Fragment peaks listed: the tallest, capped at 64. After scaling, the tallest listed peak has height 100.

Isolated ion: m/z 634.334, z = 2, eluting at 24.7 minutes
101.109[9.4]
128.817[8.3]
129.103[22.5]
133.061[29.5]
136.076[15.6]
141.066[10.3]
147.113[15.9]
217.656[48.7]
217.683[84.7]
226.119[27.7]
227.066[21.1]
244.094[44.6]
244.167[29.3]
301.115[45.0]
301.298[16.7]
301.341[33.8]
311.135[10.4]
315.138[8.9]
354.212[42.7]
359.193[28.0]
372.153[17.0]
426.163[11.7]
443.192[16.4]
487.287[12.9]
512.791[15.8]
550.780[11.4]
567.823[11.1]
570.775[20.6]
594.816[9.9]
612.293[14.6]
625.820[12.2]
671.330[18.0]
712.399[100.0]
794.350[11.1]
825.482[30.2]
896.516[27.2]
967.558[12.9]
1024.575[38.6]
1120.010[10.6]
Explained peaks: 147.11 [y1+] | 359.19 [y3+] | 487.29 [y4+] | 712.40 [y6+] | 825.48 [y7+] | 896.52 [y8+] | 967.56 [y9+] | 1024.58 [y10+] | 512.79 [y10++] | 244.09 [b2+] | 301.12 [b3+] | 372.15 [b4+] | 443.19 [b5+] | 129.10 [y1-H2O+] | 567.82 [y11-H2O++] | 227.07 [b2-NH3+] | 426.16 [b5-NH3+] | 625.82 [precursor-NH3++] | 226.12 [int. PQ] | 354.21 [int. PQK] | 101.11 [imm(K)]
Likeliest peptide: DQGAALPQKPDK
Match probability: 0.99
Modified residues: none
Matched intensity: 59%
Bond coverage: 8 of 11
From protein: non-specific serine/threonine protein kinase (Araf, E9Q0P8)
Location: 6-17
Precursor neutral mass: 1266.653 Da

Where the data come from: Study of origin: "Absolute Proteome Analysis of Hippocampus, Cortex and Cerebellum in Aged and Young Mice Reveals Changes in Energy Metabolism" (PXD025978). In terms of species, the sample is from Mus musculus. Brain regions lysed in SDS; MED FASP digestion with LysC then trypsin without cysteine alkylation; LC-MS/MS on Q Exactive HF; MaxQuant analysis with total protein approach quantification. Sample details: strain: C57BL/10J; extract: SDS lysate, MED FASP LysC and trypsin digest. The digest was prepared with trypsin. Instrument and fragmentation method: Q Exactive HF, HCD.